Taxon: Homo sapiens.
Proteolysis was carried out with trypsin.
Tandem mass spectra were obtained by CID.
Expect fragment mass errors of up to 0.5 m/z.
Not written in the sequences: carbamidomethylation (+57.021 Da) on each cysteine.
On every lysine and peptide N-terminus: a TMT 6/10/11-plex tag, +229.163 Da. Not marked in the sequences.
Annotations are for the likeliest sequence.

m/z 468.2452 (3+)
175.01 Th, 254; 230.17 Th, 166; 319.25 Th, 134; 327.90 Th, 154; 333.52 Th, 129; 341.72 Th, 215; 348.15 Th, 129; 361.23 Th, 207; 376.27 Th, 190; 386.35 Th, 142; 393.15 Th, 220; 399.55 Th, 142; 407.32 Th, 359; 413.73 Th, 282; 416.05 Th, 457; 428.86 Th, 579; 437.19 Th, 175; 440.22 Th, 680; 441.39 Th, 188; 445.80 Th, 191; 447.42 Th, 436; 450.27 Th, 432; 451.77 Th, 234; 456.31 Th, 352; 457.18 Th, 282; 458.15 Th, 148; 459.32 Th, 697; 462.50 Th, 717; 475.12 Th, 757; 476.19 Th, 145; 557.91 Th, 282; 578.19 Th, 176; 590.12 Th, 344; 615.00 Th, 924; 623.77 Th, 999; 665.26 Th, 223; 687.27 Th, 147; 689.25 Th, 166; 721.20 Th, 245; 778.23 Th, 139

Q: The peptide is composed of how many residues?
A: A total of 9 residues.

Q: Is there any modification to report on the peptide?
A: No modifications to list.

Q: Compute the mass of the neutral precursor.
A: Applying (m/z − 1.00728) × 3 yields 1401.714 Da.

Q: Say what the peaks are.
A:
- y1, 175.01
- b4^2+, 341.72
- y5^2+, 361.23
- b5^2+, 407.32
- b2-NH3, 440.22
- b2-NH3 M+1, 441.39
- precursor-H2O^3+, 462.50
- y3, 475.12
- y3 M+1, 476.19
- b7^2+, 557.91
- y4, 590.12
- b8^2+, 615.00
- y5, 721.20

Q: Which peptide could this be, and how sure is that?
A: RAPQMDWNR (0.99)

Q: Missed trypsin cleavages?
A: 1, located after R1.

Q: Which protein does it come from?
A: Na(+)/H(+) exchange regulatory cofactor NHE-RF2 (NHERF2, Q15599), residues 321 to 329.

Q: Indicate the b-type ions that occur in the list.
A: b4, b5, b7 and b8.